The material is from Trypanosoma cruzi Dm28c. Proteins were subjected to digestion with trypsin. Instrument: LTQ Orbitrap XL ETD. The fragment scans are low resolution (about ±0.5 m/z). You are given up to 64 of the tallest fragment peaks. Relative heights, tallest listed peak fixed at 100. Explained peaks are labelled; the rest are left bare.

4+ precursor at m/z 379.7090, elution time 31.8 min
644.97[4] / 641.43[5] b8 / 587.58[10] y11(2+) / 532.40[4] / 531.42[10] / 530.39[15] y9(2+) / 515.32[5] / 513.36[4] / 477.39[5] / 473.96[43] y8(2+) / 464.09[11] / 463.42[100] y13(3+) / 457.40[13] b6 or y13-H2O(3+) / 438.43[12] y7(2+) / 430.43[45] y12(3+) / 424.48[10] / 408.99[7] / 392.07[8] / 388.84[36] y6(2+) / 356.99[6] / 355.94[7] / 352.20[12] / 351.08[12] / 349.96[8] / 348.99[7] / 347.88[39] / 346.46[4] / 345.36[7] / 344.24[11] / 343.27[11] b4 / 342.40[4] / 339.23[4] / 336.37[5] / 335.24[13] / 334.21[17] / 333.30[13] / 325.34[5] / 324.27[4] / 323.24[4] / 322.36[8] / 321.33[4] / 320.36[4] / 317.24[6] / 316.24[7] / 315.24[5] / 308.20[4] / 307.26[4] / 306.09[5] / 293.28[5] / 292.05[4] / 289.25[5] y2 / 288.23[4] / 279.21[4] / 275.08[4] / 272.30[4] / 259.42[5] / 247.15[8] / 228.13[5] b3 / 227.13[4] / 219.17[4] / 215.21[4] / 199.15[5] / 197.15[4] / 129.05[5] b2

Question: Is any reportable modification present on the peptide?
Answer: No.

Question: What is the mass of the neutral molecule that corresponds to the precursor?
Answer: 1514.807 Da [(m/z − 1.00728) × 4].

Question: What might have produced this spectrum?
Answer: GAVDGGLAVPHRPNR - firm

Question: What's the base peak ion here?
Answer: The annotation at m/z 463.42 is y13(3+), which stands for the last 13 residues (VDGGLAVPHRPNR), charge 3+.

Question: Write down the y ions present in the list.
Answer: y2, y6, y7, y8, y9, y11, y12 and y13.

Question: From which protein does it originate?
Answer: 60S ribosomal protein L5 (TCDM_07951, V5BHY0), residues 136 to 150.